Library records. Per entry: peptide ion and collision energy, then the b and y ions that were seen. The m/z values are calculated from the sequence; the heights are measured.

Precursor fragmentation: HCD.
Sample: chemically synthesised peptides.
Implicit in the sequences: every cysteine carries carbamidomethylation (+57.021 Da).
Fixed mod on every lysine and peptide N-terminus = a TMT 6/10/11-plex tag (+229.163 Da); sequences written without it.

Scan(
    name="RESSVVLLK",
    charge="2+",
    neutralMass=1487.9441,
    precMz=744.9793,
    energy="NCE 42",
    peak_mz=[376.2757, 386.2713, 394.7268, 444.2610, 489.3598, 500.8031, 515.3139, 602.3459, 602.4438, 689.3780, 701.5123, 788.4464, 800.5807, 974.6448, 1000.5989, 1103.6874, 1113.6830],
    intensity=[100, 30, 4, 9, 36, 6, 8, 5, 31, 8, 15, 11, 5, 9, 16, 6, 12],
    annotation=["y1", "b1", "b5^2", "b6^2", "y2", "b7^2", "b2", "b3", "y3", "b4", "y4", "b5", "y5", "y7", "b7", "y8", "b8"]
)

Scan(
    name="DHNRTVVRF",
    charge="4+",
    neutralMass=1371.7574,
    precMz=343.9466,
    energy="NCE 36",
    peak_mz=[166.0863, 241.6317, 251.4716, 285.1541, 298.6531, 322.1874, 345.1971, 376.7037, 389.2401, 421.2558, 446.2616, 476.7617, 482.2561, 514.7911, 520.3242, 596.2990, 621.3719],
    intensity=[6, 9, 8, 3, 8, 23, 100, 7, 4, 41, 21, 2, 17, 5, 15, 5, 16],
    annotation=["y1", "b2^2", "b4^3", "b5^3", "b3^2", "y2", "b1", "b4^2", "y6^2", "y3", "y7^2", "b6^2", "b2", "y8^2", "y4", "b3", "y5"]
)

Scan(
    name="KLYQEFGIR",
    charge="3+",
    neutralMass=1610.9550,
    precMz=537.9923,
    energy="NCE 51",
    peak_mz=[175.1190, 288.2030, 294.2177, 345.2245, 350.7597, 432.2914, 492.2929, 496.3207, 560.8420, 587.4281, 621.3355, 700.5121, 749.3940, 863.5755, 912.4574, 991.6341, 1025.5415],
    intensity=[100, 6, 41, 14, 41, 51, 39, 37, 16, 16, 7, 6, 6, 5, 6, 2, 5],
    annotation=["y1", "y2", "b1^2", "y3", "b2^2", "b3^2", "y4", "b4^2", "b5^2", "b1", "y5", "b2", "y6", "b3", "y7", "b4", "y8"]
)

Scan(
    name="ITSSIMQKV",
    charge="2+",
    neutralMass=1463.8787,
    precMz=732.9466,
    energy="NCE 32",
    peak_mz=[343.2543, 444.3019, 475.3441, 531.3340, 603.4027, 618.3660, 674.4072, 731.4501, 734.4432, 847.5273, 862.4905, 934.5593, 990.5491, 1021.5913, 1122.6390],
    intensity=[78, 33, 29, 17, 26, 26, 100, 35, 48, 16, 22, 18, 18, 22, 69],
    annotation=["b1", "b2", "y2", "b3", "y3", "b4", "b8^2", "b5", "y4", "y5", "b6", "y6", "b7", "y7", "y8"]
)

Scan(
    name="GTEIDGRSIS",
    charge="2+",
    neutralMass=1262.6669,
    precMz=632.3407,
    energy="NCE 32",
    peak_mz=[106.0499, 287.1917, 388.2393, 479.7614, 517.2819, 519.2885, 523.2774, 579.8195, 630.3660, 634.3155, 745.3929, 747.3995, 802.4144, 876.4421, 977.4898],
    intensity=[1, 4, 3, 23, 27, 100, 23, 29, 29, 24, 99, 12, 6, 4, 6],
    annotation=["y1", "b1", "b2", "b7^2", "b3", "y5", "b8^2", "b9^2", "b4", "y6", "b5", "y7", "b6", "y8", "y9"]
)

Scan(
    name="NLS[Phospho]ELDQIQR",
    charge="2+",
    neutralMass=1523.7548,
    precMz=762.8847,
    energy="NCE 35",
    peak_mz=[175.1190, 303.1775, 344.2131, 416.2616, 457.2972, 544.3202, 659.3471, 772.4312, 866.4222, 901.4738, 981.4492],
    intensity=[42, 10, 41, 5, 20, 100, 8, 16, 3, 25, 6],
    annotation=["y1", "y2", "b1", "y3", "b2", "y4", "y5", "y6", "b5", "y7", "b6"]
)

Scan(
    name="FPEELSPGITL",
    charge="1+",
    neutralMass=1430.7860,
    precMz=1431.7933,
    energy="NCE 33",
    peak_mz=[377.2386, 474.2914, 500.3079, 587.3399, 603.3340, 732.3766, 845.4606, 932.4927, 1055.5619, 1086.5669, 1199.6510, 1300.6986],
    intensity=[74, 3, 36, 5, 22, 76, 65, 100, 7, 23, 22, 9],
    annotation=["b1", "b2", "y5", "y6", "b3", "b4", "b5", "b6", "y10", "b8", "b9", "b10"]
)